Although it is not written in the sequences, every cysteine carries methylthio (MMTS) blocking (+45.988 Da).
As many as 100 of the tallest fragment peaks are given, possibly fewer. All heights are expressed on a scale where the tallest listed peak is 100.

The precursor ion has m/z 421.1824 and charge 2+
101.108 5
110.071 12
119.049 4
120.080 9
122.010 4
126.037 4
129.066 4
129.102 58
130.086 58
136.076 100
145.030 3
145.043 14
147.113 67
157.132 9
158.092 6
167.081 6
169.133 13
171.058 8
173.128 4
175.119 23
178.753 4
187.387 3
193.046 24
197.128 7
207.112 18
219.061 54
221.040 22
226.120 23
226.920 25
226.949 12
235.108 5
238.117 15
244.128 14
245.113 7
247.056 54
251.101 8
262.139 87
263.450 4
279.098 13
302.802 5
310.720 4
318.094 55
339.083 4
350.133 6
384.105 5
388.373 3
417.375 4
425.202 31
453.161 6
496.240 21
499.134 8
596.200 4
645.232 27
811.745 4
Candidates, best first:
1) VPCAYDK - confident, 98%
Modified residues: only the fixed ones
Chemical formula: C36H56N8O11S2
Calculated monoisotopic mass: 840.3510 Da
Precursor error: -0.9 ppm
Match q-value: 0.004
From protein: Crk-like protein (CRKL, P46109)
Organism: Homo sapiens
Neutral mass: 840.350 Da
Ions assigned: {"imm(Y)": 136.076, "y2+": 262.139, "y1+": 147.113, "y1-H2O+": 129.102, "y1-NH3+": 130.086, "internal PCA": 318.094, "internal PC-CO": 219.061, "internal PC": 247.056, "y3+": 425.202, "y5+": 645.232, "internal CA-CO": 193.046, "internal CA": 221.040, "y4+": 496.240, "internal AY-CO": 207.112, "y2-H2O+": 244.128, "a2+": 169.133, "internal YD": 279.098, "internal YD-CO": 251.101, "internal CAYD": 499.134, "b2+": 197.128, "y2-NH3+": 245.113, "internal AYD": 350.133, "internal CAY": 384.105, "internal AY": 235.108, "imm(K)": 101.108}

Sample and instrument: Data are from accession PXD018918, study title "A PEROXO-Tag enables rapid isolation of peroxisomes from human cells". Sampled organism(s): Homo sapiens. The study introduces a peroxisome-targeted 3XHA epitope tag (PEROXO-Tag) and an anti-HA immunoprecipitation workflow for rapid isolation of peroxisomes from HEK293T cells, characterised by proteomics. Conditions of this sample: strain: HEK293T; material: whole-cell lysate; extract: none (whole-cell digest); pool: Control-PEROXO and HA-PEROXO cells combined, high pH fractionated. Protein cleavage by trypsin. Tandem mass spectra were obtained on Q Exactive HF-X.